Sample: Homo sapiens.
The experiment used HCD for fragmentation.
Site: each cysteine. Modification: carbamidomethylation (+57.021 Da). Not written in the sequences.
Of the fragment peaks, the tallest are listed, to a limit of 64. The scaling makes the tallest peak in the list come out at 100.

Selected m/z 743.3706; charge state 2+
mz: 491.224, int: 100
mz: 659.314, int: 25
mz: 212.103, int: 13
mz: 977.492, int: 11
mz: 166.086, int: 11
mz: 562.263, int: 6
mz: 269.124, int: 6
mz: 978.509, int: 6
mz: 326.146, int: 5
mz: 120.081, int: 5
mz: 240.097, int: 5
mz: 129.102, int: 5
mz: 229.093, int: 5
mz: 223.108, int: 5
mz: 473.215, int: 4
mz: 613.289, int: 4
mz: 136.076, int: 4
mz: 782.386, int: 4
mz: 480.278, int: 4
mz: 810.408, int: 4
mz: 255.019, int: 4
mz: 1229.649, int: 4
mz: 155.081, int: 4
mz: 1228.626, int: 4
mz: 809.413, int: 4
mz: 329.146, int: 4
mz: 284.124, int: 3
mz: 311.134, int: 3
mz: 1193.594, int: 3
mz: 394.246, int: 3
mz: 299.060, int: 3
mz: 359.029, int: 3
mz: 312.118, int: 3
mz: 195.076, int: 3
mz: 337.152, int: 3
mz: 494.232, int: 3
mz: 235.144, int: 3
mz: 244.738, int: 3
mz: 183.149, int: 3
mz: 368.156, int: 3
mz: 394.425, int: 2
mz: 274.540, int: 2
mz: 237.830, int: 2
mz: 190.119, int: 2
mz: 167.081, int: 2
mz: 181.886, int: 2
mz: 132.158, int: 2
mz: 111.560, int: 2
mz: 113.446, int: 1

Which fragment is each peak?
166.086 y1 +F; 223.108 y2 +G; 337.152 y4 +GG; 491.224 y6 +PG; 562.263 y7 +A; 659.314 y8 +P; 1228.626 y14; 329.146 b3 +QEA; 240.097 b2-H2O; 311.134 b3-H2O; 312.118 b3-NH3; 613.289 b6-H2O; 809.413 b8-H2O; 810.408 b8-NH3; 155.081 int PG; 212.103 int PGG; 229.093 int GGGG; 269.124 int PGGG; 326.146 int PGGGG; 120.081 immonium F

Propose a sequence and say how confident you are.
#1 QEASSKPVPAPGGGGF, probability 0.99

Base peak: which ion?
You are looking at y6 at m/z 491.224, which corresponds to the last 6 residues (PGGGGF), charge 1+.

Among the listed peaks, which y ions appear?
y1, y2, y4, y6, y7, y8 and y14.

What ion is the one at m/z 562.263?
The ion y7 accounts for m/z 562.263: the last 7 residues (APGGGGF), charge 1+.

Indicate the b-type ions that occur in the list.
b3.